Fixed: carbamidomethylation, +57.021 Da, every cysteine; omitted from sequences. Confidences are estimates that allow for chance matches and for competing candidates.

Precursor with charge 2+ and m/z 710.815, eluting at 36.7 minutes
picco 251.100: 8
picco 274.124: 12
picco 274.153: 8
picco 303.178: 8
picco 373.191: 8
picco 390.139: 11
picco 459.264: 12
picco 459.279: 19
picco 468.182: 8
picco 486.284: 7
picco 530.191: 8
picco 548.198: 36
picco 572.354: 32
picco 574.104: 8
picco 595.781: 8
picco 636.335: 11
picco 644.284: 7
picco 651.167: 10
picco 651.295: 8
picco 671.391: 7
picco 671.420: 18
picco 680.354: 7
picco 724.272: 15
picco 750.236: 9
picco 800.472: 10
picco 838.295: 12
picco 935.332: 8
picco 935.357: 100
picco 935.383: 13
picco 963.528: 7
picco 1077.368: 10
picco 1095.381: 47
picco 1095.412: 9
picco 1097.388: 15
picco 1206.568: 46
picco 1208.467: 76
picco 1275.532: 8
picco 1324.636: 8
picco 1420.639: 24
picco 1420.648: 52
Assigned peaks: 274.124: internal-IC | 373.191: internal-VIC | 390.139: y2+ | 468.182: y7++ | 486.284: b4+ | 548.198: y8++ | 680.354: b6-H2O+ | 838.295: y6+ | 935.357: y7+ | 1077.368: y8-H2O+ | 1095.381: y8+ | 1208.467: y9+
Peptide: LVICPDEGFY(+79.97)K, 99%
Mods: phosphorylation on Y10
Calculated mass: 1419.6146 Da
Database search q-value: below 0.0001
Source protein: NEDD8-conjugating enzyme Ubc12 (UBE2M, P61081)
Location: 62-72
Species: Homo sapiens
Measured neutral mass: 1419.615 Da

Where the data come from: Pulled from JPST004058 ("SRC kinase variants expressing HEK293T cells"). The biological source of the sample is Homo sapiens. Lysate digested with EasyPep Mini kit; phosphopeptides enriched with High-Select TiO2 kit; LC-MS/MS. Sample conditions: strain: HEK293T; material: cell lysate; extract: TiO2 phosphopeptide enrichment. The protease here was trypsin.